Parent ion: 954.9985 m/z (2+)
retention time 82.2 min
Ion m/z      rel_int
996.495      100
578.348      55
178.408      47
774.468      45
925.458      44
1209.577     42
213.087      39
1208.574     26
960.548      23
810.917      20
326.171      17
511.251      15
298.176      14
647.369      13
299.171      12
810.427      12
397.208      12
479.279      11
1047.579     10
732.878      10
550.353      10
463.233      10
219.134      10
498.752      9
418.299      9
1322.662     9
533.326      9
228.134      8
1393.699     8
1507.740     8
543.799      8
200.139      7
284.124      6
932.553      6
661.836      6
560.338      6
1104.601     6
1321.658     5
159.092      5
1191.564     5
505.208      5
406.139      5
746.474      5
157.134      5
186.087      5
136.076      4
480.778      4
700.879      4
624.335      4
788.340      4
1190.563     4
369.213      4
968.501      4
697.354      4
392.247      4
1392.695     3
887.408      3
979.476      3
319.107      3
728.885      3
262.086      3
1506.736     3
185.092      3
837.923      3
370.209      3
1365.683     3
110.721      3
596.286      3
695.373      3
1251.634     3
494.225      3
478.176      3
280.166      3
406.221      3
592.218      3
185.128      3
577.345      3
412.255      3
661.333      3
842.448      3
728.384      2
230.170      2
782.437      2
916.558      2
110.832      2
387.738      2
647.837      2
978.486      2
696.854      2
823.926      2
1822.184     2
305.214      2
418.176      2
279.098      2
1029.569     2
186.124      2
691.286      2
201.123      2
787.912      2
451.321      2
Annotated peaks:
y2: 219.134
b1: 418.299
b2: 533.326
b3: 647.369
b4: 810.427
b5: 925.458
b6: 996.495
b8: 1208.574
b9: 1321.658
b10: 1392.695
b11: 1506.736
y2-18: 201.123
b6-18: 978.486
b6-17: 979.476
b8-18: 1190.563
a4: 782.437
a6: 968.501
internal-DAP: 284.124
internal-IAN: 299.171
internal-PDI: 326.171
internal-ANIA: 370.209
internal-APDI: 397.208
internal-IANI: 412.255
internal-PDIAN: 511.251
internal-PDIANI: 624.335
immonium Y: 136.076
tag ion: 305.214
b8-18+i: 1191.564
Best hit: (tmtpro)-LDNYDAPDIANIAIS
Estimated probability: 99%
Calculated monoisotopic mass: 1907.9801 Da
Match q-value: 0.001
Precursor neutral mass: 1907.982 Da
Cleavage: one end was not made by the enzyme
Residues the ladder does not order: P7-D8, I12-A13, I14-S15

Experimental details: Taxon: Homo sapiens. Conditions of this sample: strain: HCT116; material: cell lysate; extract: soluble fraction after 48-58 °C heat gradient; multiplexed treatments: water control, O-acetyl-ADP-ribose, ADP-ribose, nicotinamide, NAD, AMP (1 mM each). Enzyme used for proteolysis: trypsin. Measured on Orbitrap Fusion Lumos (HCD).